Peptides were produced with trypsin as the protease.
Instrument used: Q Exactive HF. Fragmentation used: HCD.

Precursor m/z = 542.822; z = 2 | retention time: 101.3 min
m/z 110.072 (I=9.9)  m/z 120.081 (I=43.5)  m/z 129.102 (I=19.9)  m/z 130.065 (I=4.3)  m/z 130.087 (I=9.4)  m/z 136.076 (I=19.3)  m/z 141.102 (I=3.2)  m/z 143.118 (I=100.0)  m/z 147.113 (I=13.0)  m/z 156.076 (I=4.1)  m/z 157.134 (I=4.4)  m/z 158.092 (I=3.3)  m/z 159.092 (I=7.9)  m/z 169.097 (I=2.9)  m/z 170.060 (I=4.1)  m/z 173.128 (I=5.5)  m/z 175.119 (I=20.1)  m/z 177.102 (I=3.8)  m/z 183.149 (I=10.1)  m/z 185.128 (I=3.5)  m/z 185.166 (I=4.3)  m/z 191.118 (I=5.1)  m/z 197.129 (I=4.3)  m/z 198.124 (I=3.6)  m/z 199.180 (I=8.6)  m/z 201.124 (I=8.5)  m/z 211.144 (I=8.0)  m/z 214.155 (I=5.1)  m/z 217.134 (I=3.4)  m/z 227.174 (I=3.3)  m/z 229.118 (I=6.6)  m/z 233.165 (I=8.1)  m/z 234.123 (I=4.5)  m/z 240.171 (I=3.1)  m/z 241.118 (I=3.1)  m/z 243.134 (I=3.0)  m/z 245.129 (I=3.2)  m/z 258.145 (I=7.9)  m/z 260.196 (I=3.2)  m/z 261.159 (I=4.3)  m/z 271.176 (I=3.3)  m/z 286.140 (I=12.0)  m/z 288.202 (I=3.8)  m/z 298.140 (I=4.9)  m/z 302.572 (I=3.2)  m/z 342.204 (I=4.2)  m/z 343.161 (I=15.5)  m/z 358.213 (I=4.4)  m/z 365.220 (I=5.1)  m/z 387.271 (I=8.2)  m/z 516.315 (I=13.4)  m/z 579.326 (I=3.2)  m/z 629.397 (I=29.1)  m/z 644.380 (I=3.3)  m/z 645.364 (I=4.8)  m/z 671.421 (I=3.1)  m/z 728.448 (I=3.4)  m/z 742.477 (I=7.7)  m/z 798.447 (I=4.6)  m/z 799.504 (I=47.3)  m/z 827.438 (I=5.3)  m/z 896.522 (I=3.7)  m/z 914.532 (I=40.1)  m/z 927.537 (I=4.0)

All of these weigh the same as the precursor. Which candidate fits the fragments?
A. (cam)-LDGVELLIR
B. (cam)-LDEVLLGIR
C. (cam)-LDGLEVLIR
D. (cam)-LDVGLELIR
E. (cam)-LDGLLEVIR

E, which is (cam)-LDGLLEVIR. The matched b and y ions number 7 for A, 5 for B, 8 for C, 5 for D and 10 for E.

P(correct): 0.85
Ions assigned: 143.118 = a1; 158.092 = y1-NH3; 175.119 = y1; 199.180 = internal LL-CO; 201.124 = internal EV-CO; 227.174 = internal LL; 229.118 = internal EV; 243.134 = internal LE; 258.145 = a2; 271.176 = y2-NH3; 286.140 = b2; 288.202 = y2; 342.204 = internal LEV; 343.161 = b3; 387.271 = y3; 516.315 = y4; 629.397 = y5; 742.477 = y6; 799.504 = y7; 896.522 = y8-H2O; 914.532 = y8